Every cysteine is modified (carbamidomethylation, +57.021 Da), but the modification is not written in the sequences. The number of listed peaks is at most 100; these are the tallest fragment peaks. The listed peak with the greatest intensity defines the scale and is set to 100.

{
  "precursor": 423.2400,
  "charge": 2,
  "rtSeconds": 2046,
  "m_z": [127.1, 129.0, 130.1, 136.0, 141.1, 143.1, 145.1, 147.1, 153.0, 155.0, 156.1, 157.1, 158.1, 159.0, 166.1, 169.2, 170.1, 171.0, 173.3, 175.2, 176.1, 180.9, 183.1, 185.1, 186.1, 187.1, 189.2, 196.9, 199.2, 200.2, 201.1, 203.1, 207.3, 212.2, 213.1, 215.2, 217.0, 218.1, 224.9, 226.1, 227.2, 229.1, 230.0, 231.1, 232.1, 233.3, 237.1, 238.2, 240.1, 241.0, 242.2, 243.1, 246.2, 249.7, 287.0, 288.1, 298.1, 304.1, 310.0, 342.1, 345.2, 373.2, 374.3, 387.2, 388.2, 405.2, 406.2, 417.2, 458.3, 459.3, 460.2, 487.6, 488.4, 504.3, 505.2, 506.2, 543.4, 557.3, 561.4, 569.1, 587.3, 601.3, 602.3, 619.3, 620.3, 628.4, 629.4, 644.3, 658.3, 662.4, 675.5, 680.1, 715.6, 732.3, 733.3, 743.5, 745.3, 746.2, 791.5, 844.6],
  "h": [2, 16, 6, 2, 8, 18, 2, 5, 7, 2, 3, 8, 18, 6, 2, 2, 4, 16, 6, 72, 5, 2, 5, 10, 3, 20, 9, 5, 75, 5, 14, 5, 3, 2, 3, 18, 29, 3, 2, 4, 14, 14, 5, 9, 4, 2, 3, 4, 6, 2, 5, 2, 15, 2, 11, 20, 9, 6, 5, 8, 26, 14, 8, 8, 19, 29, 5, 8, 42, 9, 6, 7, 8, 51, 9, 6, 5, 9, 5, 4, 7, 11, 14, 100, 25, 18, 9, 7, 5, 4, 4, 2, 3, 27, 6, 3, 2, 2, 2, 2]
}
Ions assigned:
y1-H2O 157.1
y1-NH3 158.1
y1 175.2
a2 199.2
b2 227.2
y2 304.1
y3-H2O 387.2
y3-NH3 388.2
y3 405.2
y3 iso1 406.2
y4 504.3
y4 iso1 505.2
y5-H2O 601.3
y5 619.3
y5 iso1 620.3
y6 732.3
y6 iso1 733.3
Likeliest peptide: LLDVTER [high]
Mods: none
Elemental formula: C36H64N10O13
Precursor error: +0.0 ppm
Explained intensity: 44%
Backbone bonds with an ion: 6 of 6
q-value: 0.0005
Residues the ladder does not order: none

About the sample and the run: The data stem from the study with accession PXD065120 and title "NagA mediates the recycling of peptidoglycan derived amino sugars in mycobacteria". Sample origin: Mycolicibacterium smegmatis. Sample conditions: material: whole cells; medium: Middlebrook 7H9; time: mid-exponential phase (OD600 0.8); genotype: nagA deletion mutant. Proteins were digested with trypsin. The instrument was Orbitrap Fusion. Low-resolution MS/MS; allow 0.5 m/z on fragment masses.